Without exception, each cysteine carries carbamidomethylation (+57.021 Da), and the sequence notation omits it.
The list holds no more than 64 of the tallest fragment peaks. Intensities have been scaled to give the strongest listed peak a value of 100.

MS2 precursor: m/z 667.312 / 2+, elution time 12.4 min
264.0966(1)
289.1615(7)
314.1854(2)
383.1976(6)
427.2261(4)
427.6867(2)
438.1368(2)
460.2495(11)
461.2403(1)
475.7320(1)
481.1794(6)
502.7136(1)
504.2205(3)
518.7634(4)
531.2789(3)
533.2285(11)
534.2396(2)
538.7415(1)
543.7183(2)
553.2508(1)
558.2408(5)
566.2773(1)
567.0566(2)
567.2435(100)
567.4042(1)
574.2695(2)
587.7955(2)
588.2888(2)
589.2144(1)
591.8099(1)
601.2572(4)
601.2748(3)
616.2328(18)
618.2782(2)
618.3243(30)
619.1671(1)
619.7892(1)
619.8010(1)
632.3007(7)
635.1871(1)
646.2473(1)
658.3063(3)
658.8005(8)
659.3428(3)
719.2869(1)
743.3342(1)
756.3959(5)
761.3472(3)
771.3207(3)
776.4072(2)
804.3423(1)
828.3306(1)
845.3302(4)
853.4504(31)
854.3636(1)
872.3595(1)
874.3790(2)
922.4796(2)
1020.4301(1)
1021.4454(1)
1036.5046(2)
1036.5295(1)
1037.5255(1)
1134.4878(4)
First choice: AKNS[Phospho]PPQAPSTR
ID confidence: confident
Modifications: phosphorylation on S4
Backbone bonds with an ion: 7 of 11
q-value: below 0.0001
From protein: Serine/threonine-protein kinase 11-interacting protein (STK11IP, Q8N1F8)
Species: Homo sapiens
Residues whose order the peaks leave open: A1-K2, P9-R12
Peak labels:
264.0966(1) unassigned
289.1615(7) b6-H3PO4++
314.1854(2) b3+
383.1976(6) b4-H3PO4+
427.2261(4) y8++
427.6867(2) unassigned
438.1368(2) unassigned
460.2495(11) y4+
461.2403(1) unassigned
475.7320(1) unassigned
481.1794(6) b4+
502.7136(1) unassigned
504.2205(3) unassigned
518.7634(4) y10-H3PO4++
531.2789(3) y5+
533.2285(11) unassigned
534.2396(2) unassigned
538.7415(1) unassigned
543.7183(2) unassigned
553.2508(1) unassigned
558.2408(5) unassigned
566.2773(1) unassigned
567.0566(2) unassigned
567.2435(100) unassigned
567.4042(1) unassigned
574.2695(2) unassigned
587.7955(2) unassigned
588.2888(2) unassigned
589.2144(1) unassigned
591.8099(1) unassigned
601.2572(4) unassigned
601.2748(3) unassigned
616.2328(18) unassigned
618.2782(2) unassigned
618.3243(30) precursor-H3PO4++
619.1671(1) unassigned
619.7892(1) unassigned
619.8010(1) unassigned
632.3007(7) unassigned
635.1871(1) unassigned
646.2473(1) unassigned
658.3063(3) precursor-H2O++
658.8005(8) precursor-NH3++
659.3428(3) y6+
719.2869(1) unassigned
743.3342(1) unassigned
756.3959(5) y7+
761.3472(3) unassigned
771.3207(3) unassigned
776.4072(2) b8-H3PO4+
804.3423(1) unassigned
828.3306(1) unassigned
845.3302(4) unassigned
853.4504(31) y8+
854.3636(1) unassigned
872.3595(1) unassigned
874.3790(2) b8+
922.4796(2) y9-H3PO4+
1020.4301(1) unassigned
1021.4454(1) unassigned
1036.5046(2) y10-H3PO4+
1036.5295(1) unassigned
1037.5255(1) unassigned
1134.4878(4) y10+

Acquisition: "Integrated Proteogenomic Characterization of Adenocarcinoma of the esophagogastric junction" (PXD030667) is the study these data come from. Sample organism: Homo sapiens. Enzyme: trypsin. The peptides were measured on autoflex.